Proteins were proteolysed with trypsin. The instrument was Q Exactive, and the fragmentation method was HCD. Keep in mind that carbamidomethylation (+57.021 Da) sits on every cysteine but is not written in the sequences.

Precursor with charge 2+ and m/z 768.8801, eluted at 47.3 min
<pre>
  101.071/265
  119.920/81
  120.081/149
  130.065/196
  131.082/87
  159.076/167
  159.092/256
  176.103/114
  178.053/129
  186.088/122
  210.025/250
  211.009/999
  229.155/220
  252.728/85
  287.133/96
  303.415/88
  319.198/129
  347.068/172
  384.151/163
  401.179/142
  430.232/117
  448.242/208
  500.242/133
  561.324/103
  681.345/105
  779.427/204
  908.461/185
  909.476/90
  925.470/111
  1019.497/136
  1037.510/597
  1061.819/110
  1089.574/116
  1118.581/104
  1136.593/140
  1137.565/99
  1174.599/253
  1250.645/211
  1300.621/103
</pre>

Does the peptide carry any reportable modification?
The answer is no.

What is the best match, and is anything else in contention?
#1 TGQNVEEAFLETAK: 99%

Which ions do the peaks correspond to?
319.198 -> y3, 448.242 -> y4, 561.324 -> y5, 779.427 -> y7, 908.461 -> y8, 1037.510 -> y9, 1136.593 -> y10, 1250.645 -> y11, 159.076 -> b2, 287.133 -> b3, 401.179 -> b4, 500.242 -> b5, 430.232 -> y4-H2O, 1019.497 -> y9-H2O, 1118.581 -> y10-H2O, 681.345 -> y12-NH3^2+, 384.151 -> b4-NH3, 131.082 -> a2, 186.088 -> int GQ, 101.071 -> immonium Q, 120.081 -> immonium F

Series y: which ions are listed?
y3, y4, y5, y7, y8, y9, y10 and y11.